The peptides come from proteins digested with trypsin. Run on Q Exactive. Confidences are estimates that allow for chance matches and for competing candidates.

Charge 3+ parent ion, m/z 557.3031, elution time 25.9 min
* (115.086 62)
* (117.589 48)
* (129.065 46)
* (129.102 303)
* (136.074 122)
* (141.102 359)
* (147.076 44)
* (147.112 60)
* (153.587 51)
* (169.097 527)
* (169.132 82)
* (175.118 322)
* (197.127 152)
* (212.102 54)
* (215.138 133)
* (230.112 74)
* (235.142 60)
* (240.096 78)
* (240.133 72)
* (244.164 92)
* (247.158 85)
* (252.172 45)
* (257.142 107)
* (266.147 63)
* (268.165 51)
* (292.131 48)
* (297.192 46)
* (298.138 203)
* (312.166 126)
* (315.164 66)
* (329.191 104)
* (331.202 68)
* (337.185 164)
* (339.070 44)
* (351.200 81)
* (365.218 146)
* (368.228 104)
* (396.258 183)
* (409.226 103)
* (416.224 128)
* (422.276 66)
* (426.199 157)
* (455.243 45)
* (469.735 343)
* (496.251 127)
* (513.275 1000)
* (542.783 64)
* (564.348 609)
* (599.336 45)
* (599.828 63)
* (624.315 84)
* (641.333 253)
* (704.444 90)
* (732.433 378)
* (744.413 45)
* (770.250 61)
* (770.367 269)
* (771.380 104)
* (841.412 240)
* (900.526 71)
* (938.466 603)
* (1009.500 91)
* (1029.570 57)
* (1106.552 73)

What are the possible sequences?
KAPVPAPAPAEQPSGPR (99%)

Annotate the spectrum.
513.28 → y5
564.35 → b6
938.47 → y9
169.10 → int(AP)
732.43 → b8
141.10 → int(AP-CO)
469.74 → y9++
175.12 → y1
770.37 → y7
641.33 → y6
841.41 → y8
298.14 → int(PAE)
396.26 → b4
337.19 → int(PAPA)
426.20 → int(PAEQ)
197.13 → int(PV)
365.22 → int(APVP)
416.22 → y4
496.25 → y5-NH3
312.17 → y3-NH3
257.14 → y5++
329.19 → y3
1009.50 → y10
704.44 → a8
247.16 → b5++
169.13 → int(PV-CO)
1106.55 → y11
240.13 → int(APA)
900.53 → b10
331.20 → b7++
266.15 → int(PAP)
1029.57 → b11
268.17 → int(APV)
297.19 → b3

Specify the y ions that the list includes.
y1, y3, y4, y5, y6, y7, y8, y9, y10 and y11.

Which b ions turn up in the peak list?
b3, b4, b5, b6, b7, b8, b10 and b11.

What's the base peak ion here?
m/z 513.275 is due to y5, that is, the last 5 residues (PSGPR), charge 1+.